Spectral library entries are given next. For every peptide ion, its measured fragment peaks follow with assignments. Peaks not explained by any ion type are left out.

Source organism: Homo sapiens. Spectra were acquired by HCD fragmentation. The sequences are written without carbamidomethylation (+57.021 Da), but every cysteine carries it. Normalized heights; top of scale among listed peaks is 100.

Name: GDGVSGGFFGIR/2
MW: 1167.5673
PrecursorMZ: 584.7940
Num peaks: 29
120.081 5 immonium F
129.103 14 int GV-CO
145.061 3 a2
157.098 2 int GV
173.056 7 b2
175.120 7 y1
187.108 1 int VS
212.067 2 b3-H2O
226.119 4 int GVS-H2O
230.078 18 b3
244.130 3 int GVS
301.152 16 a4
311.136 3 b4-H2O
328.197 1 y3-NH3
329.146 5 b4
345.226 5 y3
388.185 4 a5
398.168 2 b5-H2O
416.177 1 b5
475.267 1 y4-NH3
492.294 7 y4
575.785 2 prec-H2O++
639.365 4 y5
696.384 10 y6
753.406 32 y7
822.426 3 y8-H2O
840.439 100 y8
939.501 2 y9
996.532 2 y10
Match confidence: 99%

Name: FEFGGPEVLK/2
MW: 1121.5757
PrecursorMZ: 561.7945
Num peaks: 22
102.055 7 immonium E
120.081 100 immonium F
129.102 7 y1-H2O
130.086 4 y1-NH3
147.112 9 y1
205.096 1 int FG
212.103 1 int GGP
227.102 6 int PE
249.123 52 a2
260.195 5 y2
277.118 24 b2
284.124 3 int GPE
326.170 6 int PEV
341.146 4 int GGPE
359.264 4 y3
383.191 3 int GPEV
585.362 4 y5
642.383 6 y6
699.402 20 y7
846.469 25 y8
957.507 2 y9-H2O
975.510 3 y9
Match confidence: 99%

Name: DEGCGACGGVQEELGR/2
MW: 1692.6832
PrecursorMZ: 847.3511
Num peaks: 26
133.043 14 immonium C(cam)
175.119 23 y1
217.082 17 a2
218.060 10 int GC
232.141 22 y2
245.077 23 b2
275.081 11 int GCG
289.096 15 int CGA
302.099 14 b3
345.225 22 y3
346.117 5 int GCGA
474.267 16 y4
590.187 6 b6
603.310 28 y5
713.358 7 y6-H2O
714.343 6 y6-NH3
731.369 33 y6
830.441 12 y7
887.459 24 y8
944.479 70 y9
1087.486 8 y10-NH3
1104.511 100 y10
1175.547 36 y11
1232.569 82 y12
1392.604 9 y13
1449.624 8 y14
Match confidence: 99%